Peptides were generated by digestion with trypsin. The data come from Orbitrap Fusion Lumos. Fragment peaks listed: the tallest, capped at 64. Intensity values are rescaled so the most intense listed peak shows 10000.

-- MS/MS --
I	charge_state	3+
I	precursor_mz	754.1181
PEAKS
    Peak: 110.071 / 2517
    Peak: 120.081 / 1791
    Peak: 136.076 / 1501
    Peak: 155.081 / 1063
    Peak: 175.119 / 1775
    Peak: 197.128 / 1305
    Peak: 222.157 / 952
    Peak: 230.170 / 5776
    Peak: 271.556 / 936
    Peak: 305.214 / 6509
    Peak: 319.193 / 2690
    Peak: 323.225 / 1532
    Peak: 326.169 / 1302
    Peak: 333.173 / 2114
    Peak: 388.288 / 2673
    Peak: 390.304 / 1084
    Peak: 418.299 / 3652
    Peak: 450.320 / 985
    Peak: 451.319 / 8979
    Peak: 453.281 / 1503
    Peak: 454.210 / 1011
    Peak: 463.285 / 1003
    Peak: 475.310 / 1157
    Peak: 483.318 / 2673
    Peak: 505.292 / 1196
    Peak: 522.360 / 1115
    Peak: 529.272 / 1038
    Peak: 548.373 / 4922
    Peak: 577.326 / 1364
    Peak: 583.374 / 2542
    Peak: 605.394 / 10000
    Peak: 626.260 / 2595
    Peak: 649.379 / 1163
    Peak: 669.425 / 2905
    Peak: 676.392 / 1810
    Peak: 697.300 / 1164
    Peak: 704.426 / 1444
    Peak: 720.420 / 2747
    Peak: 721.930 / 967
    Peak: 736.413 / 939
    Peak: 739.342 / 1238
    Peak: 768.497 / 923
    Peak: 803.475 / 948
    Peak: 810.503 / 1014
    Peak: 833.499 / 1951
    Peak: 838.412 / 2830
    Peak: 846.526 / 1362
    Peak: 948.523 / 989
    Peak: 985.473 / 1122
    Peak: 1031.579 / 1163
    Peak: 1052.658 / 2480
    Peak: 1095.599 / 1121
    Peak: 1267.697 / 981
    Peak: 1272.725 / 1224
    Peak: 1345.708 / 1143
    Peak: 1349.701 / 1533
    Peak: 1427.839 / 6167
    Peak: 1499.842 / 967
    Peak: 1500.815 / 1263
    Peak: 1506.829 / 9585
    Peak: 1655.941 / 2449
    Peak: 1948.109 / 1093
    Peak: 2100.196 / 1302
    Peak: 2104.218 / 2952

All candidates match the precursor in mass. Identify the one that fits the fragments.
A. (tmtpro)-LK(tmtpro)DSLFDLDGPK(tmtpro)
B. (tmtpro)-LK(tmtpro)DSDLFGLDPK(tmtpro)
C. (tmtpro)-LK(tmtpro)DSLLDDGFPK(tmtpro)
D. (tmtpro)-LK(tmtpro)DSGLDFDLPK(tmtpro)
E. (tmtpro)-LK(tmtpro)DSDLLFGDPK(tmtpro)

A fits best.

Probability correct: 99%
Annotated peaks:
  120.081 imm. F
  305.214 intact tag
  390.304 a1
  418.299 b1
  451.319 y1
  483.318 b3^2
  548.373 y2
  583.374 b5^2
  605.394 y3
  720.420 y4
  833.499 y5
  948.523 y6
  1052.658 b4
  1095.599 y7
  1427.839 b7
  1655.941 b9